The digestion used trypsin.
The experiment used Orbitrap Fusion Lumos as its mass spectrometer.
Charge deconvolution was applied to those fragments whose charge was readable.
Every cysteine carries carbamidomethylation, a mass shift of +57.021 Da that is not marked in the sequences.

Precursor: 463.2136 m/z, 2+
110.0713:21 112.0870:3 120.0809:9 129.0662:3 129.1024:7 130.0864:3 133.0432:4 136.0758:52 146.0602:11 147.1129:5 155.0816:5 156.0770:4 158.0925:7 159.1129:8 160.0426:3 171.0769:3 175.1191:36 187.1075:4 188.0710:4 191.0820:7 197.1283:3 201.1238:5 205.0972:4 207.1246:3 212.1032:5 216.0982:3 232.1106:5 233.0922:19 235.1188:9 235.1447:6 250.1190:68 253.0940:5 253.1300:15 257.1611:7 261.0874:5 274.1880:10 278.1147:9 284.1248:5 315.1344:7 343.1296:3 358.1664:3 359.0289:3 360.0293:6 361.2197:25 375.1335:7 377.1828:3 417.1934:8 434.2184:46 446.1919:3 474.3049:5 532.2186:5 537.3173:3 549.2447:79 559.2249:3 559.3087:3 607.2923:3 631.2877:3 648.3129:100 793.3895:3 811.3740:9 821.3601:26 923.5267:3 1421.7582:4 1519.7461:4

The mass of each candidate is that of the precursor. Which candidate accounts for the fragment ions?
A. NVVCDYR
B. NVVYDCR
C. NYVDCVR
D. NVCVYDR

Candidate C. Compare the matched b and y ions: 2 for A, 2 for B, 8 for C and 2 for D.

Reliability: 99%
Peak labels: {"immonium R-NH3": 112.0870, "immonium C(cam)": 133.0432, "immonium Y": 136.0758, "y1-NH3+": 158.0925, "y1+": 175.1191, "a2+": 250.1190, "y2-NH3+": 257.1611, "b2-NH3+": 261.0874, "y2+": 274.1880, "b2+": 278.1147, "internal VDC": 375.1335, "b3+": 377.1828, "y3-NH3+": 417.1934, "y3+": 434.2184, "y4-NH3+": 532.2186, "y4+": 549.2447, "y5-NH3+": 631.2877, "y5+": 648.3129, "y6+": 811.3740}